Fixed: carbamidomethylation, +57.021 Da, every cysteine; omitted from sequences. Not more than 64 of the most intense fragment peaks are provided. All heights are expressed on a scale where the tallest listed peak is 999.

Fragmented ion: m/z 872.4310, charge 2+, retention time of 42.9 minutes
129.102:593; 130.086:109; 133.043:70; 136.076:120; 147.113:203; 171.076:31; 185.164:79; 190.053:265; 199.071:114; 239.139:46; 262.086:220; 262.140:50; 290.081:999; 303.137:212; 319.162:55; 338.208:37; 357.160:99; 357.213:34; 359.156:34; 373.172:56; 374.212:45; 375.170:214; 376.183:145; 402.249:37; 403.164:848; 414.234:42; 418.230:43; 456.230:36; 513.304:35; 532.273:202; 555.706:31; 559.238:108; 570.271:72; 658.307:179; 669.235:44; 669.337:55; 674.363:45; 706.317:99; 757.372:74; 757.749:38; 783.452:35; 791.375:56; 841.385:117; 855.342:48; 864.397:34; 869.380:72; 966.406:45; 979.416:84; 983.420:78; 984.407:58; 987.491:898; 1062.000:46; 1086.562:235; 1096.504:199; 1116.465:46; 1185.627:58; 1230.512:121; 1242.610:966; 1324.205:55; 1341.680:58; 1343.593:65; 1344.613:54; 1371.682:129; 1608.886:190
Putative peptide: N(+0.98)EKGEVVPVCVNVGDK (strong)
Mods: deamidation on N1
Theoretical neutral mass: 1742.8509 Da
Error: -2.0 ppm
Explained intensity: 38%
Bonds covered: 10 of 15
From protein: 10 kDa heat shock protein, mitochondrial (G4VML2)
Location: 55-70
Precursor neutral mass: 1742.847 Da
What each peak is: y1-H2O = 129.102, y1-NH3 = 130.086, imm C(cam) = 133.043, y1 = 147.113, y2 = 262.140, y3 = 319.162, internal-PVC = 357.160, b3 = 373.172, internal-KGEV = 414.234, y4 = 418.230, internal-VPVC = 456.230, y5 = 532.273, b5 = 559.238, internal-PVCVN = 570.271, b6 = 658.307, internal-PVCVNV = 669.337, b7 = 757.372, y7 = 791.375, y9 = 987.491, y10 = 1086.562, b10-NH3 = 1096.504, y11 = 1185.627, y13 = 1371.682

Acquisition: The biological material was derived from Schistosoma mansoni. The sample: material: esophageal fragment; time: adult, 45 days after mouse infection. For digestion, trypsin was used.